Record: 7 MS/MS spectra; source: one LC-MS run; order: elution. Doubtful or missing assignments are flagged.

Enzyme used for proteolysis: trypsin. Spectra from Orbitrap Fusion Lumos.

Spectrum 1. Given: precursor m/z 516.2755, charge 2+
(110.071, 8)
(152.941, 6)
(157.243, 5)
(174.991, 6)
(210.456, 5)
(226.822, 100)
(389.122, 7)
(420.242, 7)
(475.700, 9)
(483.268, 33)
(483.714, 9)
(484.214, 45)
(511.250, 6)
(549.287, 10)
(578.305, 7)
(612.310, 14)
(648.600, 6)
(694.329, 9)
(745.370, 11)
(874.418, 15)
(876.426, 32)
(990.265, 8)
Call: not identified

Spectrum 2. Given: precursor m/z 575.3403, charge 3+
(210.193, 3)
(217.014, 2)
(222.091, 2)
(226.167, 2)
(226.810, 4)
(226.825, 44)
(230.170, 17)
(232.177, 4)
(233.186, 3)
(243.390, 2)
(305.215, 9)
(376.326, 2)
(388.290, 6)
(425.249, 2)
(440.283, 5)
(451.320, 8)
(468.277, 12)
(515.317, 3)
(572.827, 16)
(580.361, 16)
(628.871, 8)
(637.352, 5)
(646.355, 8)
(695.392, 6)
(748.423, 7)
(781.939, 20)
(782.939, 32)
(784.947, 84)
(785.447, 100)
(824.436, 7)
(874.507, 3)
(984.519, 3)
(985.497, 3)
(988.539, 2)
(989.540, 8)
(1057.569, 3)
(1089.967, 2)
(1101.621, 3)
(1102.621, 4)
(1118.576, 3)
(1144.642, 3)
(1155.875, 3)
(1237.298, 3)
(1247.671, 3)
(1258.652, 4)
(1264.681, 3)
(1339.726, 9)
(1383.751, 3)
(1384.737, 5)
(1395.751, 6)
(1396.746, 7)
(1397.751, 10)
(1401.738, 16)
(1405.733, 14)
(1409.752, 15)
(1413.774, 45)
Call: not identified

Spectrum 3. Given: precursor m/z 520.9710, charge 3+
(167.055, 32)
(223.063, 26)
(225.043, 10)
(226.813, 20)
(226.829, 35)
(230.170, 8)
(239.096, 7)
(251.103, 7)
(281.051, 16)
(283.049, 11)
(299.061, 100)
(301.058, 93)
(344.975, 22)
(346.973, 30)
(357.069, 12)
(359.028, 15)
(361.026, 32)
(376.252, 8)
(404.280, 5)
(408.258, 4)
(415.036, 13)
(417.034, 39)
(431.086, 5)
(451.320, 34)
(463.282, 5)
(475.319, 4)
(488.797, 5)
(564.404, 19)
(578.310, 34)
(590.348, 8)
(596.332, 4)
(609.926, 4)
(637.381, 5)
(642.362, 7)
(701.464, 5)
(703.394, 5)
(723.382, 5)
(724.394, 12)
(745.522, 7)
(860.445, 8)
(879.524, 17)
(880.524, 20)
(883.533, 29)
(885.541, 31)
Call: [+304.2071]-ASDPANHLK[+304.2071] - 90%
Molecular formula: C56[13C]14H115N15[15N]4O20
Precursor mass error: -0.3 ppm
Residues the ladder does not order: P4-A5
Assignments: 376.252 [b1] | 408.258 [y4 2+] | 451.320 [y1] | 463.282 [b2] | 564.404 [y2] | 578.310 [b3] | 701.464 [y3] | 860.445 [b6]

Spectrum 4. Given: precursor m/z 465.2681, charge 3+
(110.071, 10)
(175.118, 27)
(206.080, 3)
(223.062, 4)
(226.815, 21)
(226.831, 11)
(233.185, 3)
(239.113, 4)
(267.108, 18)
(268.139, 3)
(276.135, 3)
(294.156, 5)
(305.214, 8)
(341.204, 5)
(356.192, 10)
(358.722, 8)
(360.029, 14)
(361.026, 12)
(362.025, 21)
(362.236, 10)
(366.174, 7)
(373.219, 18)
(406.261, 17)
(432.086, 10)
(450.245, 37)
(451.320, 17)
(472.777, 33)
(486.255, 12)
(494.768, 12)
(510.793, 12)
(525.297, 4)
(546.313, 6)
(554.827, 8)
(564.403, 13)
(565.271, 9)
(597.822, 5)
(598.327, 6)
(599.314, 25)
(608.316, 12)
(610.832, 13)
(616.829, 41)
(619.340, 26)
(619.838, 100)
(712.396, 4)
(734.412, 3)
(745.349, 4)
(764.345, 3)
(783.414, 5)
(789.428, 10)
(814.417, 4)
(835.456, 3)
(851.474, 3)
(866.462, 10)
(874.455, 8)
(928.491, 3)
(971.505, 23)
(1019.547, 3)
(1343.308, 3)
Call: [+304.2071]-TPGRLDFQR - 85%
Molecular formula: C55[13C]7H101N17[15N]2O17
Precursor mass error: +1.9 ppm
Residues the ladder does not order: P2-R4
Assignments: 175.118 [y1] | 305.214 [intact tag] | 358.722 [b4 2+] | 406.261 [b1] | 450.245 [y3] | 472.777 [b6 2+] | 486.255 [y8-NH3 2+] | 494.768 [y8 2+] | 546.313 [b7 2+] | 565.271 [y4] | 874.455 [y7-NH3] | 971.505 [y8-NH3]

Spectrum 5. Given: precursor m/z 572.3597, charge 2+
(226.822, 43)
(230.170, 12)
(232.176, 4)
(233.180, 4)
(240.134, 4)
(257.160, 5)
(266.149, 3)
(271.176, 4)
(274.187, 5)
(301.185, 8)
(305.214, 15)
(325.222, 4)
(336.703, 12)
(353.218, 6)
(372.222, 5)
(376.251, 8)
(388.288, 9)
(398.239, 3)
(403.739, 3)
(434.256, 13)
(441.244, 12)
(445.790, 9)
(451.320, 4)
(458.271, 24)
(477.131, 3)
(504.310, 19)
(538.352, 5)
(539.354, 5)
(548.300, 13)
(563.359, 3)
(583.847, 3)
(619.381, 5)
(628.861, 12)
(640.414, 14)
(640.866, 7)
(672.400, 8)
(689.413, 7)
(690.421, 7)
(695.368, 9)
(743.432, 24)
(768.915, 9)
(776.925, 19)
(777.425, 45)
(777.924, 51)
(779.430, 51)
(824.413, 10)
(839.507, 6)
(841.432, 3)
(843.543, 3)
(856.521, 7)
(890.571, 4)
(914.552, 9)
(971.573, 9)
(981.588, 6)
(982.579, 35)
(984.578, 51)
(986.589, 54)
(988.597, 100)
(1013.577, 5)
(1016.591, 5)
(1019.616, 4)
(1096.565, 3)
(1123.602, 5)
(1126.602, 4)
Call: [+304.2071]-AQPAAIIR - 70%
Assignments: 271.176 [y2-NH3] | 305.214 [intact tag] | 376.251 [b1] | 504.310 [b2] | 563.359 [precursor-H2O 2+] | 640.414 [y6] | 672.400 [b4] | 743.432 [b5] | 856.521 [b6]

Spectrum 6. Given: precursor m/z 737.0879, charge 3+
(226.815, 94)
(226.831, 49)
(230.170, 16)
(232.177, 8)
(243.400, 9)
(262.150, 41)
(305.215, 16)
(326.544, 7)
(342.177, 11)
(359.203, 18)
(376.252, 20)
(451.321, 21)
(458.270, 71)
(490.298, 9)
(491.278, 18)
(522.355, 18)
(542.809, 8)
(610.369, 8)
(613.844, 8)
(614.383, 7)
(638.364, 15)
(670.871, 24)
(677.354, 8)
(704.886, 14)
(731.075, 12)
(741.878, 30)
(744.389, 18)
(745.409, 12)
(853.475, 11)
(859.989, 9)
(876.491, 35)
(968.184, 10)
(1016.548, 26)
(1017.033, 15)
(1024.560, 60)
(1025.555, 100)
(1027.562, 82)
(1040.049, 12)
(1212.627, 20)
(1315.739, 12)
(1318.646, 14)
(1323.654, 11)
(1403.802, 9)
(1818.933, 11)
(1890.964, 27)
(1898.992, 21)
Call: [+304.2071]-ADTTLNNGLK[+304.2071]DVPSR - 65%
Assignments: 262.150 [y2] | 305.215 [intact tag] | 342.177 [y3-NH3] | 359.203 [y3] | 376.252 [b1] | 458.270 [y4] | 491.278 [b2] | 731.075 [precursor-H2O 3+] | 859.989 [y13 2+] | 876.491 [b11 2+] | 1403.802 [y10]

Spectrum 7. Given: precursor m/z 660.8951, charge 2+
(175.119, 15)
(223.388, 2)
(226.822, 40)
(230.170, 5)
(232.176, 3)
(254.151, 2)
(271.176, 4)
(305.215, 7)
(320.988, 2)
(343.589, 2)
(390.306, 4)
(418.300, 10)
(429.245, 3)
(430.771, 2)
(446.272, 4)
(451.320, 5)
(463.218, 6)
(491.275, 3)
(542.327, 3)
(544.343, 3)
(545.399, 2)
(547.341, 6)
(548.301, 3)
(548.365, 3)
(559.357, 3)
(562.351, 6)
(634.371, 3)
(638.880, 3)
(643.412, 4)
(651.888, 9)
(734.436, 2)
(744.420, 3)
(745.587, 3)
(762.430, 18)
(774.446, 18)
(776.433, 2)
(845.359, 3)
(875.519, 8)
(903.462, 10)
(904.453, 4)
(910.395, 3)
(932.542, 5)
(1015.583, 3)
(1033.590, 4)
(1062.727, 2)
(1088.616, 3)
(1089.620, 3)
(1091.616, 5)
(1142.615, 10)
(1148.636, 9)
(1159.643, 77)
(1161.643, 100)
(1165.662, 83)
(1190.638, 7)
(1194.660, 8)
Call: [+304.2071]-LESQIGTLR - 95%
Molecular formula: C51[13C]7H102N14[15N]2O18
Precursor mass error: +1.7 ppm
Residues the ladder does not order: none
Assignments: 175.119 [y1] | 271.176 [y2-NH3] | 305.215 [intact tag] | 390.306 [a1] | 418.300 [b1] | 429.245 [y4-NH3] | 446.272 [y4] | 542.327 [y5-NH3] | 547.341 [b2] | 559.357 [y5] | 634.371 [b3] | 651.888 [precursor-H2O 2+] | 734.436 [a4] | 744.420 [b4-H2O] | 762.430 [b4] | 774.446 [y7] | 875.519 [b5] | 932.542 [b6] | 1015.583 [b7-H2O] | 1033.590 [b7]